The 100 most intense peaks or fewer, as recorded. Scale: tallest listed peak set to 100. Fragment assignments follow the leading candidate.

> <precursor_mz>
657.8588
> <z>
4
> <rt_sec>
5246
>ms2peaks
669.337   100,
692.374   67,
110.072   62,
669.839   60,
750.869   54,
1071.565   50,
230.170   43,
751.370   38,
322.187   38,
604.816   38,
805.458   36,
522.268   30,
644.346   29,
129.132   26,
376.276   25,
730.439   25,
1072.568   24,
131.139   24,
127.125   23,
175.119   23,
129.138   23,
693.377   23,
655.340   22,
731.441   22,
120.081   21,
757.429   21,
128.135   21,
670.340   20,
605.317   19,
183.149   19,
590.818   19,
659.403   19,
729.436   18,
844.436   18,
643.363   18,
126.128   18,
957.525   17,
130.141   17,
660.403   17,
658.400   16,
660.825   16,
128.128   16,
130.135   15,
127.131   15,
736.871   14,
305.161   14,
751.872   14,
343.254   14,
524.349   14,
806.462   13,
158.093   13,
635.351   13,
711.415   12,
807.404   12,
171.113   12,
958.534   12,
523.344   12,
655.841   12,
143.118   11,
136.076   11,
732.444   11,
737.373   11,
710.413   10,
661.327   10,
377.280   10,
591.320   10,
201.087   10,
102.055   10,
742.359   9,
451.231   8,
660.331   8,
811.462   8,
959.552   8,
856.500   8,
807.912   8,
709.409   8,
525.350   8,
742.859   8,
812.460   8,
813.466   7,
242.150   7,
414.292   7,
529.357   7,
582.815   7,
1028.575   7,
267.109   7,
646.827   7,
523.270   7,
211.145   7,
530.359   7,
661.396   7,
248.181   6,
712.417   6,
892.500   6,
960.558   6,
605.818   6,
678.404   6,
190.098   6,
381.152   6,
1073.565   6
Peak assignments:
m/z 175.12: y1
m/z 322.19: y2
m/z 451.23: y3
m/z 522.27: y4
m/z 635.35: y5
m/z 692.37: y6
m/z 805.46: y7
m/z 343.25: b1
m/z 414.29: b2
m/z 643.36: b4
m/z 844.44: b6
m/z 957.53: b7
m/z 1071.57: b8
m/z 604.82: b9++
m/z 669.34: b10++
m/z 750.87: b11++
m/z 807.40: b12++
m/z 158.09: y1-NH3
m/z 305.16: y2-NH3
m/z 660.33: b10-H2O++
m/z 660.83: b10-NH3++
m/z 742.36: b11-NH3++
m/z 143.12: int LG-CO
m/z 171.11: int LG
m/z 183.15: int LP-CO
m/z 201.09: int AE
m/z 211.15: int LP
m/z 242.15: int GLA
m/z 267.11: int HE
m/z 381.15: int NHE
m/z 102.06: E immonium
m/z 110.07: H immonium
m/z 120.08: F immonium
m/z 136.08: Y immonium
m/z 230.17: tag ion
m/z 126.13: reporter ion
m/z 127.13: reporter ion
m/z 127.13: reporter ion
m/z 128.13: reporter ion
m/z 128.14: reporter ion
m/z 129.13: reporter ion
m/z 129.14: reporter ion
m/z 130.14: reporter ion
m/z 130.14: reporter ion
m/z 131.14: reporter ion
m/z 523.27: y4 isotope
m/z 605.32: b9++ isotope
m/z 605.82: b9++ 2nd isotope
m/z 661.33: b10-NH3++ isotope
m/z 669.84: b10++ isotope
m/z 670.34: b10++ 2nd isotope
m/z 693.38: y6 isotope
m/z 742.86: b11-NH3++ isotope
m/z 751.37: b11++ isotope
m/z 751.87: b11++ 2nd isotope
m/z 806.46: y7 isotope
m/z 807.91: b12++ isotope
m/z 958.53: b7 isotope
m/z 1072.57: b8 isotope
m/z 1073.57: b8 2nd isotope
Possible identities:
1. (+229.16)-IANDNSLNHEYLPILGLAEFR (confidence 0.99)
Modifications: a TMT 6/10/11-plex tag on the N-terminus; Chemical formula: C116[13C]4H187N30[15N]O35; Mass error: +5.7 ppm; Source protein: Aspartate aminotransferase, cytoplasmic (Got1, P05201); Order not shown by the fragments: N3-D4, N5-S6, P13-I14

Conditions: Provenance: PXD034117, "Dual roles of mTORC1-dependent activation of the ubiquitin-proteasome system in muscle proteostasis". The sample comes from Mus musculus. The sample: material: skeletal muscle. The proteins had been digested by trypsin. MS instrument: Q Exactive HF.